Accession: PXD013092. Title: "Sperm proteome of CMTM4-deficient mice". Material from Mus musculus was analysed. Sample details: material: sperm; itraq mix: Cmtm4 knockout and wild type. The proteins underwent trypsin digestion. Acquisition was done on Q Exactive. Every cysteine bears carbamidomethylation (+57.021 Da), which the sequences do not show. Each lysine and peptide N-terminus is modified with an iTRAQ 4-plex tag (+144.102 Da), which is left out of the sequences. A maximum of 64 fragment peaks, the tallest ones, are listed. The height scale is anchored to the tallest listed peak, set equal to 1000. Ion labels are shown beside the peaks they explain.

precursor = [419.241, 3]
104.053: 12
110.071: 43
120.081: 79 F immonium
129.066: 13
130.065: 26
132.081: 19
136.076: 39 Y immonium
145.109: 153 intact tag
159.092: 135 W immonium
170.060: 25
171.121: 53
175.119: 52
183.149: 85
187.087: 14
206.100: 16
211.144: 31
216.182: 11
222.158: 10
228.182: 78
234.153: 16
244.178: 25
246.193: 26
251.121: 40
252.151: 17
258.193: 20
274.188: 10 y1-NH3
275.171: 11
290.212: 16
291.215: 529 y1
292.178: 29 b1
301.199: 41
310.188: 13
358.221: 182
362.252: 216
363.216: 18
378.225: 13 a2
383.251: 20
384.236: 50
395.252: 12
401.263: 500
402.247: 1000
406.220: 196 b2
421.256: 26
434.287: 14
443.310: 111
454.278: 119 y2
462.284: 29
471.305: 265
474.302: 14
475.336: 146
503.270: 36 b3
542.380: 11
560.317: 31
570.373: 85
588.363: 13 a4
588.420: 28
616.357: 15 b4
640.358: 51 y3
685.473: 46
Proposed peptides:
* FNPLWYK (prob. 98%)
Elemental formula: C58[13C]6H90N12[15N]2O12; Monoisotopic mass: 1254.7005 Da; Share of listed intensity explained: 29%; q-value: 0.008; Protein match: Ectonucleotide pyrophosphatase/phosphodiesterase family member 1 (Enpp1, P06802); Measured neutral mass: 1254.701 Da; Order not shown by the fragments: none